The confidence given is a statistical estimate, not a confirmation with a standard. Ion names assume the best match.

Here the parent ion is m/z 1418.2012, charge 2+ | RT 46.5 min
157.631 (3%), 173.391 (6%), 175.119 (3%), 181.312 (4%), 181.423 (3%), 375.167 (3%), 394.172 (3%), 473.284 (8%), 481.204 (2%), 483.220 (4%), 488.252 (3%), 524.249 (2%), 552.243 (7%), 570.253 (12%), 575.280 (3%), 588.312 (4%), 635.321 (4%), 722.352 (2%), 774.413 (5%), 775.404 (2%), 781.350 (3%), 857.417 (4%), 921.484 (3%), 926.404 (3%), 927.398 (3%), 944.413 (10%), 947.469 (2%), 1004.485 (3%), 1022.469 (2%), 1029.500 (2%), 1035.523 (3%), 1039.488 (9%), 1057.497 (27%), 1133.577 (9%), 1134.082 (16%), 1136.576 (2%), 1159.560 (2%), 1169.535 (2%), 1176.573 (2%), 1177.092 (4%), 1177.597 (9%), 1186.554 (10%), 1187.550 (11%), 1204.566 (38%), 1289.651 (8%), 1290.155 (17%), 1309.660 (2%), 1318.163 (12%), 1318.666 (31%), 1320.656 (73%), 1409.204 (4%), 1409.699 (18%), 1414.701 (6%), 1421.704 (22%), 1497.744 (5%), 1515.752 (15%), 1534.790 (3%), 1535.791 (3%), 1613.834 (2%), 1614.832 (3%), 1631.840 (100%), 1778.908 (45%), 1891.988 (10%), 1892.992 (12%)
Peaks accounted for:
* 175.119 = y1
* 473.284 = y4
* 588.312 = y5
* 774.413 = y7
* 921.484 = y8
* 1035.523 = y9
* 1136.576 = y10
* 1320.656 = y12
* 1421.704 = y13
* 1534.790 = y14
* 1631.840 = y15
* 1778.908 = y16
* 1891.988 = y17
* 1133.577 = y20^2
* 1177.092 = y21^2
* 1289.651 = y24^2
* 1318.163 = y25^2
* 483.220 = b6
* 570.253 = b7
* 781.350 = b9
* 944.413 = b10
* 1057.497 = b11
* 1204.566 = b12
* 1414.701 = b14
* 1515.752 = b15
* 1613.834 = y15-H2O
* 1309.660 = y25-NH3^2
* 394.172 = b5-H2O
* 552.243 = b7-H2O
* 926.404 = b10-H2O
* 1039.488 = b11-H2O
* 1186.554 = b12-H2O
* 1497.744 = b15-H2O
* 1029.500 = a11
* 1176.573 = a12
* 1409.204 = parent-H2O^2
* 1409.699 = parent-NH3^2
* 375.167 = PNY internal
* 488.252 = PNYI internal
* 524.249 = PGASPN internal
* 635.321 = PNYIF internal
* 1134.082 = y20^2 isotope
* 1177.597 = y21^2 isotope
* 1187.550 = b12-H2O isotope
* 1290.155 = y24^2 isotope
* 1318.666 = y25^2 isotope
* 1535.791 = y14 isotope
* 1614.832 = y15-H2O isotope
* 1892.992 = y17 isotope
Top hit: AEGPGASPNYIFPLTPSTNFSVDNLAR (0.99)
Modifications: none
Chemical formula: C127H191N33O41
Monoisotopic mass: 2834.3875 Da
Precursor mass error: +0.1 ppm
Explained intensity: 93%
Backbone bonds with an ion: 18 of 26
Neutral mass: 2834.388 Da
Cleavage: one end was not made by the enzyme

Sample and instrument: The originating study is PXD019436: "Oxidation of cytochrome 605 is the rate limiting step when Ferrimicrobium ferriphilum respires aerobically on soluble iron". Species: Ferrimicrobium acidiphilum DSM 19497. Recorded for this sample: run type: fraction series; strain: DSM 19497; material: cells; fraction: basic reverse phase fraction 02. Digestion was done with trypsin. How were the spectra acquired? On Orbitrap Fusion, using HCD.